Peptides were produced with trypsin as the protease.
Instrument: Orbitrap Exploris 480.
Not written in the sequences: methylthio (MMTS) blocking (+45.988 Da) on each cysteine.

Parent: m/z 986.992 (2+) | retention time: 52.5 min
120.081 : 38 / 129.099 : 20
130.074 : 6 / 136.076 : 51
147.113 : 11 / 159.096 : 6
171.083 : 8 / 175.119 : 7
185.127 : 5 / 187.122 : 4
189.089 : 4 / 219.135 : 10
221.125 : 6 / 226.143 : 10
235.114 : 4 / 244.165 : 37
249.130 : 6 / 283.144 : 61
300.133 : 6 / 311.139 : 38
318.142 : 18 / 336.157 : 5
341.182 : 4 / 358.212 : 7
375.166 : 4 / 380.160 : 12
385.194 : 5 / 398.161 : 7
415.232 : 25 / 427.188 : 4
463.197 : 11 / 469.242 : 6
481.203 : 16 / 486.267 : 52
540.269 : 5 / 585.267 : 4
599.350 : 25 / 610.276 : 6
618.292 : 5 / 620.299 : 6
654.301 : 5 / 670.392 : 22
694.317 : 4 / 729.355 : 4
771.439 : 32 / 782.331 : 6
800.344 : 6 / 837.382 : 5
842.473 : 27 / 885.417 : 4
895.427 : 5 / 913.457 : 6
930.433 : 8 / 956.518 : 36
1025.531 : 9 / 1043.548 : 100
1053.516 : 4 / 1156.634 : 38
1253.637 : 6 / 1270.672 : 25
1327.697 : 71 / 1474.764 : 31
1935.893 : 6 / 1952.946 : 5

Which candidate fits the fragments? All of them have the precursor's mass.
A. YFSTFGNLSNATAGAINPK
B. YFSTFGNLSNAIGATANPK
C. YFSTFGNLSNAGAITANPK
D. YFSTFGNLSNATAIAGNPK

D, i.e. YFSTFGNLSNATAIAGNPK.

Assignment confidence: 0.99
Fragment ions:
ion	m/z
y1	147.113
y2	244.165
y3	358.212
y4	415.232
y5	486.267
y6	599.350
y7	670.392
y8	771.439
y9	842.473
y10	956.518
y11	1043.548
y12	1156.634
y13	1270.672
y14	1327.697
y15	1474.764
b2	311.139
b8	930.433
y3-NH3	341.182
y5-NH3	469.242
y11-H2O	1025.531
y13-NH3	1253.637
b3-H2O	380.160
b4-H2O	481.203
a2	283.144
int AI	185.127
int FST-H2O	318.142
int FST	336.157
immonium F	120.081
immonium Y	136.076